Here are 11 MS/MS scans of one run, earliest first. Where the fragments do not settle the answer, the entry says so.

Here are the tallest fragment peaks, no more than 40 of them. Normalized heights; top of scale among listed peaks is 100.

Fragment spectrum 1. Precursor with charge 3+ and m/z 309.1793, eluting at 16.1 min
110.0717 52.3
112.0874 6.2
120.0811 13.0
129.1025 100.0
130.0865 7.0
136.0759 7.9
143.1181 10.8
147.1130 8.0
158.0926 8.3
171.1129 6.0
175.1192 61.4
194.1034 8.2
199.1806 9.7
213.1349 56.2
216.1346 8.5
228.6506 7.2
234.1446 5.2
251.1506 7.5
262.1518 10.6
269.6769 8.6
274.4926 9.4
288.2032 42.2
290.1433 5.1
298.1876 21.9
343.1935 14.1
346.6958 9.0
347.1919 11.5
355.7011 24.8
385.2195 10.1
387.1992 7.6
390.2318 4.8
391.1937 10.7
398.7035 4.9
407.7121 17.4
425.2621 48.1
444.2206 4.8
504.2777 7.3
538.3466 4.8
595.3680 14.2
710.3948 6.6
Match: SKN[Deamidated]GIHLR (confident)
Theoretical neutral mass: 924.5141 Da
Precursor neutral mass: 924.516 Da
Matched peaks: 110.0717 -> imm. H | 112.0874 -> imm. R-NH3 | 143.1181 -> GI-CO internal | 158.0926 -> y1-NH3 | 171.1129 -> GI internal | 175.1192 -> y1 | 213.1349 -> y3++ | 216.1346 -> b2 | 251.1506 -> IH internal | 269.6769 -> y4++ | 288.2032 -> y2 | 298.1876 -> y5++ | 347.1919 -> y6-NH3++ | 355.7011 -> y6++ | 425.2621 -> y3 | 538.3466 -> y4 | 595.3680 -> y5 | 710.3948 -> y6

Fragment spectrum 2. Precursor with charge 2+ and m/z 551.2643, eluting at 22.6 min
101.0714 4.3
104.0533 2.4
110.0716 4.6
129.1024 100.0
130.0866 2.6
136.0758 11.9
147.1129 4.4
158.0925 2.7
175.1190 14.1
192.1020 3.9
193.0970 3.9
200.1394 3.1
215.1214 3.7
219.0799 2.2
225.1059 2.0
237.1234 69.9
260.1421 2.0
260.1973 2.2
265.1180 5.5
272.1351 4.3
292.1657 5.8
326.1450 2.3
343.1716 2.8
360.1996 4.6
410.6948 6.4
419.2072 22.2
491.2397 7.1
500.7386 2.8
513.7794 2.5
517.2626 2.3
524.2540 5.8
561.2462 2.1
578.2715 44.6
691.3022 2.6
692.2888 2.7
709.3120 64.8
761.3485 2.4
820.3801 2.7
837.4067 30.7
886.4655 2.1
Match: TYKMSMANR (confident)
Theoretical neutral mass: 1100.5107 Da
Source protein: Carbamoyl-phosphate synthase [ammonia], mitochondrial (CPS1, P31327)
Protein positions: 308-316
Taxon: Homo sapiens
Precursor neutral mass: 1100.514 Da
Matched peaks: 104.0533 -> imm. M | 136.0758 -> imm. Y | 158.0925 -> y1-NH3 | 175.1190 -> y1 | 219.0799 -> MS internal | 237.1234 -> a2 | 260.1421 -> KM internal | 265.1180 -> b2 | 272.1351 -> y2-NH3 | 292.1657 -> YK internal | 343.1716 -> y3-NH3 | 360.1996 -> y3 | 410.6948 -> y7-NH3++ | 419.2072 -> y7++ | 491.2397 -> y4 | 500.7386 -> y8++ | 524.2540 -> b4 | 561.2462 -> y5-NH3 | 578.2715 -> y5 | 691.3022 -> y6-H2O | 692.2888 -> y6-NH3 | 709.3120 -> y6 | 820.3801 -> y7-NH3 | 837.4067 -> y7

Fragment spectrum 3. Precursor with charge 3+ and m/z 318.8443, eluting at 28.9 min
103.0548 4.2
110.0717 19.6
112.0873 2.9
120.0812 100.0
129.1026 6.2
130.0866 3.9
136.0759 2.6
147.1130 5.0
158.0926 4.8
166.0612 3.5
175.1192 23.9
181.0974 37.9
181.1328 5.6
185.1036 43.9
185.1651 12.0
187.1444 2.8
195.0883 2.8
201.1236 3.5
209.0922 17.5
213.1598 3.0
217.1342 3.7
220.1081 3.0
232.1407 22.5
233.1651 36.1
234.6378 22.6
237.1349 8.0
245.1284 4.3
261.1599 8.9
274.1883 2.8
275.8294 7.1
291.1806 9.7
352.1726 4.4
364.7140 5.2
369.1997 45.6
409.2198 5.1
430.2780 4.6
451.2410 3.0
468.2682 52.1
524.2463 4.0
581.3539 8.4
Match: EPFIVHGR (confident)
Theoretical neutral mass: 953.5083 Da
Source protein: Intermembrane lipid transfer protein VPS13A (VPS13A, Q96RL7)
Protein positions: 3119-3126
Taxon: Homo sapiens
Precursor neutral mass: 953.511 Da
Matched peaks: 110.0717 -> imm. H | 112.0873 -> imm. R-NH3 | 120.0812 -> imm. F | 158.0926 -> y1-NH3 | 175.1192 -> y1 | 185.1036 -> y3++ | 185.1651 -> IV-CO internal | 195.0883 -> HG internal | 209.0922 -> b2-H2O | 213.1598 -> IV internal | 217.1342 -> PF-CO internal | 232.1407 -> y2 | 233.1651 -> FI-CO internal | 234.6378 -> y4++ | 237.1349 -> VH internal | 245.1284 -> PF internal | 261.1599 -> FI internal | 275.8294 -> y7+++ | 291.1806 -> y5++ | 352.1726 -> y3-NH3 | 364.7140 -> y6++ | 369.1997 -> y3 | 451.2410 -> y4-NH3 | 468.2682 -> y4 | 581.3539 -> y5

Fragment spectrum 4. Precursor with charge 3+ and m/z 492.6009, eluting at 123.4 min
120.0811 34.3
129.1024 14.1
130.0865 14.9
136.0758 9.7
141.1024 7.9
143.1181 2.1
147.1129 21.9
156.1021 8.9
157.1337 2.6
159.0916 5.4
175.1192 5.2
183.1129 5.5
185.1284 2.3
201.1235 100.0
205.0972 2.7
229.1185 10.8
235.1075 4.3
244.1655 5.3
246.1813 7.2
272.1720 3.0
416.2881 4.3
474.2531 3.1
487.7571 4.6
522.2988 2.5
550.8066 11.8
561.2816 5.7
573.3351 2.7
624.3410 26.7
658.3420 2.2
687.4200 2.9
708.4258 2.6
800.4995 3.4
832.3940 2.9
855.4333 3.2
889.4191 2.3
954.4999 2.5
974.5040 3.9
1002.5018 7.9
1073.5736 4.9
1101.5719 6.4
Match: DIFGNEIRDGLVK (confident)
Theoretical neutral mass: 1474.7780 Da
Source protein: Tyrosine aminotransferase (TAT, P17735)
Protein positions: 299-311
Taxon: Homo sapiens
Precursor neutral mass: 1474.781 Da
Matched peaks: 120.0811 -> imm. F | 129.1024 -> y1-H2O | 130.0865 -> y1-NH3 | 147.1129 -> y1 | 201.1235 -> a2 | 205.0972 -> FG internal | 229.1185 -> b2 | 246.1813 -> y2 | 416.2881 -> y4 | 522.2988 -> y9++ | 550.8066 -> y10++ | 624.3410 -> y11++ | 687.4200 -> y6 | 800.4995 -> y7

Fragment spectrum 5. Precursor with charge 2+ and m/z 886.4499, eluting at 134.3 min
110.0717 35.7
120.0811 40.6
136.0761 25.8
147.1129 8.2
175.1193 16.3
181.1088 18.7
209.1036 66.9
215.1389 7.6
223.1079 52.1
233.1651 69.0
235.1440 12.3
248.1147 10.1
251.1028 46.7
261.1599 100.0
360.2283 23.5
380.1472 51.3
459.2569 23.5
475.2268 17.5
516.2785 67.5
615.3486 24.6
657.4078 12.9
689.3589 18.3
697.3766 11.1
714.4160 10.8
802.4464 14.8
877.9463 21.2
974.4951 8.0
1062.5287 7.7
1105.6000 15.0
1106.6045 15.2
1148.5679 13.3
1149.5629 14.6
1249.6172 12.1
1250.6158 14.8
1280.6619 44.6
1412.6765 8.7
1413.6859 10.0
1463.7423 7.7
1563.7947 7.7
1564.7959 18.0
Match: FLVYTSSMEVVGPNTK (confident)
Theoretical neutral mass: 1770.8862 Da
Source protein: 3 beta-hydroxysteroid dehydrogenase type 7 (HSD3B7, Q9H2F3)
Protein positions: 123-138
Taxon: Homo sapiens
Precursor neutral mass: 1770.885 Da
Matched peaks: 120.0811 -> imm. F | 136.0761 -> imm. Y | 147.1129 -> y1 | 233.1651 -> a2 | 261.1599 -> b2 | 360.2283 -> b3 | 459.2569 -> y4 | 516.2785 -> y5 | 615.3486 -> y6 | 714.4160 -> y7 | 877.9463 -> prec-NH3++ | 974.4951 -> y9 | 1148.5679 -> y11 | 1149.5629 -> y11 13C | 1249.6172 -> y12 | 1250.6158 -> y12 13C | 1412.6765 -> y13 | 1413.6859 -> y13 13C

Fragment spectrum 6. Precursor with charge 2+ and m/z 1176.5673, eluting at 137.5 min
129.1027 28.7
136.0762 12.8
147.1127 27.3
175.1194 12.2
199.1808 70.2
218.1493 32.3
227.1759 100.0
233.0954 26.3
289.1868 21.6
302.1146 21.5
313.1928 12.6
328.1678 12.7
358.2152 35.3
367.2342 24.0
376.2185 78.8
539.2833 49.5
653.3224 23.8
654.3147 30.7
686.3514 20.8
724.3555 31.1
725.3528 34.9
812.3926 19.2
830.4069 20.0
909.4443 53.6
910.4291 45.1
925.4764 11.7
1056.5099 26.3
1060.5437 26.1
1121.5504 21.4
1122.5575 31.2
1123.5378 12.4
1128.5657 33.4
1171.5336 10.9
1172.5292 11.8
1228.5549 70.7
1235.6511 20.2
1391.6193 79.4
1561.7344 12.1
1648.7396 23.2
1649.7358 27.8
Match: IIMTSSASGIYGN[Deamidated]FGQANYSAAK (fairly confident)
Theoretical neutral mass: 2351.1104 Da
Source protein: Peroxisomal multifunctional enzyme type 2 (HSD17B4, P51659)
Protein positions: 146-168
Taxon: Homo sapiens
Precursor neutral mass: 2351.120 Da
Matched peaks: 129.1027 -> y1-H2O | 136.0762 -> imm. Y | 147.1127 -> y1 | 199.1808 -> a2 | 218.1493 -> y2 | 227.1759 -> b2 | 233.0954 -> MT internal | 289.1868 -> y3 | 358.2152 -> b3 | 376.2185 -> y4 | 539.2833 -> y5 | 653.3224 -> y6 | 686.3514 -> b7-H2O | 724.3555 -> y7 | 830.4069 -> b9-H2O | 909.4443 -> y9 | 1056.5099 -> y10 | 1171.5336 -> y11 | 1172.5292 -> y11 13C | 1228.5549 -> y12 | 1391.6193 -> y13 | 1561.7344 -> y15 | 1648.7396 -> y16 | 1649.7358 -> y16 13C

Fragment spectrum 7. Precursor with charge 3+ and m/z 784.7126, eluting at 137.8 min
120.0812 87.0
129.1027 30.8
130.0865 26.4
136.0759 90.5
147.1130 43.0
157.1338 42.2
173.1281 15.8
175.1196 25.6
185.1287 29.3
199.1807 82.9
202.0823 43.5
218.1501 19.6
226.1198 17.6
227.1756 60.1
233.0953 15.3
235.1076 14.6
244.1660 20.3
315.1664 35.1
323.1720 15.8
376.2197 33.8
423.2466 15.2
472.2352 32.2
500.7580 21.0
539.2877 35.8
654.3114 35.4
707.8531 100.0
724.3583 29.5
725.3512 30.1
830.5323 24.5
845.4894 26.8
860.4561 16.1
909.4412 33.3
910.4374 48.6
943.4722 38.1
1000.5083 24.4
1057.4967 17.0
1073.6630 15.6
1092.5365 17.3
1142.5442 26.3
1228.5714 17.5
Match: IIMTSSASGIYGNFGQAN[Deamidated]YSAAK (fairly confident)
Theoretical neutral mass: 2351.1104 Da
Source protein: Peroxisomal multifunctional enzyme type 2 (HSD17B4, P51659)
Protein positions: 146-168
Taxon: Homo sapiens
Precursor neutral mass: 2351.116 Da
Matched peaks: 120.0812 -> imm. F | 129.1027 -> y1-H2O | 130.0865 -> y1-NH3 | 136.0759 -> imm. Y | 147.1130 -> y1 | 199.1807 -> a2 | 218.1501 -> y2 | 227.1756 -> b2 | 233.0953 -> MT internal | 376.2197 -> y4 | 539.2877 -> y5 | 654.3114 -> y6 | 725.3512 -> y7 | 910.4374 -> y9 | 1057.4967 -> y10 | 1228.5714 -> y12

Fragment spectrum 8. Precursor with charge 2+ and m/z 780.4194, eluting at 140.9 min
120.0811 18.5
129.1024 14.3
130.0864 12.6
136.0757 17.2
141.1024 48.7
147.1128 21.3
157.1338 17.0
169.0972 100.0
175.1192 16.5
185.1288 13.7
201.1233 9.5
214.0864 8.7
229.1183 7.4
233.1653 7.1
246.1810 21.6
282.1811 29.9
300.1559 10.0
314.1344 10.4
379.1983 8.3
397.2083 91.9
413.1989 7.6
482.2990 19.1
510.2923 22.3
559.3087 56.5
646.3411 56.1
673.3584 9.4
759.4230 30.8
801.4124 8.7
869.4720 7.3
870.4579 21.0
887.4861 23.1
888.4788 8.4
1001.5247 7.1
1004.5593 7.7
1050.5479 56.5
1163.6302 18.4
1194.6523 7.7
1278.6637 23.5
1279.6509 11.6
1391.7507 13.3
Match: PALDLYQLSPSEVK (confident)
Theoretical neutral mass: 1558.8243 Da
Source protein: Phosphorylase b kinase regulatory subunit beta (PHKB, Q93100)
Protein positions: 895-908
Taxon: Homo sapiens
Precursor neutral mass: 1558.824 Da
Matched peaks: 129.1024 -> y1-H2O | 130.0864 -> y1-NH3 | 136.0757 -> imm. Y | 141.1024 -> a2 | 147.1128 -> y1 | 157.1338 -> AL-CO internal | 169.0972 -> b2 | 185.1288 -> AL internal | 201.1233 -> LS internal | 229.1183 -> LD internal | 246.1810 -> y2 | 282.1811 -> b3 | 300.1559 -> ALD internal | 314.1344 -> PSE internal | 379.1983 -> b4-H2O | 397.2083 -> b4 | 482.2990 -> a5 | 510.2923 -> b5 | 559.3087 -> y5 | 646.3411 -> y6 | 673.3584 -> b6 | 759.4230 -> y7 | 801.4124 -> b7 | 869.4720 -> y8-H2O | 870.4579 -> y8-NH3 | 887.4861 -> y8 | 1001.5247 -> b9 | 1050.5479 -> y9 | 1163.6302 -> y10 | 1278.6637 -> y11 | 1391.7507 -> y12

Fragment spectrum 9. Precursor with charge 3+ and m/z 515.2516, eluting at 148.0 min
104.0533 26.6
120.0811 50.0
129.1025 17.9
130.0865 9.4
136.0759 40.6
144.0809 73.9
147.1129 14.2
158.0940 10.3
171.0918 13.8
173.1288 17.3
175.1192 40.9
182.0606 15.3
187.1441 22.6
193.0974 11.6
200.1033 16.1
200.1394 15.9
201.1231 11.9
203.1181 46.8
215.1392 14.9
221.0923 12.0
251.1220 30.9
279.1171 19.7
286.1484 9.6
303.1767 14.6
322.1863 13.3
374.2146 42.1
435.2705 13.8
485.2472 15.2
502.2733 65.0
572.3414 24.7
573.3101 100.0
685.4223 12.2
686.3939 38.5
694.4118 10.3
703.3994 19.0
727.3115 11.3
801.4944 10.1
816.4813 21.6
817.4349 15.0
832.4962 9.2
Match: FMVGYEMLAQAQR (confident)
Theoretical neutral mass: 1542.7323 Da
Source protein: Galactose-1-phosphate uridylyltransferase (GALT, P07902)
Protein positions: 335-347
Taxon: Homo sapiens
Precursor neutral mass: 1542.733 Da
Matched peaks: 104.0533 -> imm. M | 120.0811 -> imm. F | 136.0759 -> imm. Y | 158.0940 -> y1-NH3 | 175.1192 -> y1 | 193.0974 -> GY-CO internal | 200.1033 -> AQ internal | 221.0923 -> GY internal | 251.1220 -> a2 | 279.1171 -> b2 | 286.1484 -> y2-NH3 | 303.1767 -> y2 | 374.2146 -> y3 | 485.2472 -> y4-NH3 | 502.2733 -> y4 | 573.3101 -> y5 | 686.3939 -> y6 | 727.3115 -> b6 | 817.4349 -> y7

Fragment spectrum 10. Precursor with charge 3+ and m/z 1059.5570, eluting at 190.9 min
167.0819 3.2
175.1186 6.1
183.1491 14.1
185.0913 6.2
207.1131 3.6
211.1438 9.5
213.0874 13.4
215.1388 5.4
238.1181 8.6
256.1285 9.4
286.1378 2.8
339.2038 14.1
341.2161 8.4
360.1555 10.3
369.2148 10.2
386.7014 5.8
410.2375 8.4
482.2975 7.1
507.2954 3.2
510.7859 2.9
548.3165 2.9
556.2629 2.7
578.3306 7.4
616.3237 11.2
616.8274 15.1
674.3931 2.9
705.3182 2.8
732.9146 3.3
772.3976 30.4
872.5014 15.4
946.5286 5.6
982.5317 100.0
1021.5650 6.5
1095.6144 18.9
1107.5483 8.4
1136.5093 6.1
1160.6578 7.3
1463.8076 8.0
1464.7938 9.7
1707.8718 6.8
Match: IEETTMTTQTPAPIQAPSAILPLPGQSVER (tentative)
Precursor neutral mass: 3175.649 Da
Matched peaks: 167.0819 -> PS-H2O internal | 175.1186 -> y1 | 183.1491 -> PI-CO internal | 185.0913 -> PS internal | 211.1438 -> PI internal | 215.1388 -> a2 | 238.1181 -> APS-H2O internal | 256.1285 -> APS internal | 339.2038 -> PIQ internal | 369.2148 -> PSAI internal | 386.7014 -> y7++ | 410.2375 -> APIQ internal | 482.2975 -> PSAIL internal | 507.2954 -> PAPIQ internal | 548.3165 -> y10++ | 556.2629 -> b5-H2O | 578.3306 -> PAPIQA internal | 705.3182 -> b6 | 772.3976 -> y7 | 982.5317 -> y9 | 1095.6144 -> y10 | 1136.5093 -> b10 | 1463.8076 -> y14

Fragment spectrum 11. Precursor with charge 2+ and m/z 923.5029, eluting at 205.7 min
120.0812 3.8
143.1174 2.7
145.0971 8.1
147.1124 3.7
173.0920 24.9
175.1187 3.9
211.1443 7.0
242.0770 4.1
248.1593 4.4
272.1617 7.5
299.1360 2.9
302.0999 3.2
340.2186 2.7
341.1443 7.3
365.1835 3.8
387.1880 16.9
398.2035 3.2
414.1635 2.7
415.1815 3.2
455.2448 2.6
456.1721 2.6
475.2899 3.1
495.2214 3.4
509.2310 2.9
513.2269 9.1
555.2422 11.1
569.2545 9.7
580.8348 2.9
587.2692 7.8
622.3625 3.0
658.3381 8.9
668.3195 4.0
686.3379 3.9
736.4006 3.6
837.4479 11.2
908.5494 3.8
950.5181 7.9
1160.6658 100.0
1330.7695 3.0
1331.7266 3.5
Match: [Acetyl]-TAVDSGIPLLTNFQVTK (confident)
Theoretical neutral mass: 1844.9884 Da
Source protein: Carbamoyl-phosphate synthase [ammonia], mitochondrial (CPS1, P31327)
Protein positions: 1455-1471
Taxon: Homo sapiens
Precursor neutral mass: 1844.991 Da
Matched peaks: 120.0812 -> imm. F | 147.1124 -> y1 | 211.1443 -> IP internal | 248.1593 -> y2 | 475.2899 -> y4 | 555.2422 -> b6-H2O | 580.8348 -> y10++ | 622.3625 -> y5 | 658.3381 -> a7 | 668.3195 -> b7-H2O | 686.3379 -> b7 | 736.4006 -> y6 | 837.4479 -> y7 | 950.5181 -> y8 | 1160.6658 -> y10 | 1330.7695 -> y12

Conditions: Origin (species): Homo sapiens. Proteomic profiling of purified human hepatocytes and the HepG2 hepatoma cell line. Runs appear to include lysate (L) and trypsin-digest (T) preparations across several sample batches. Experimental condition: method: Q Exactive, LC-MS/MS. The peptides result from digestion with trypsin. The experiment used HCD for fragmentation.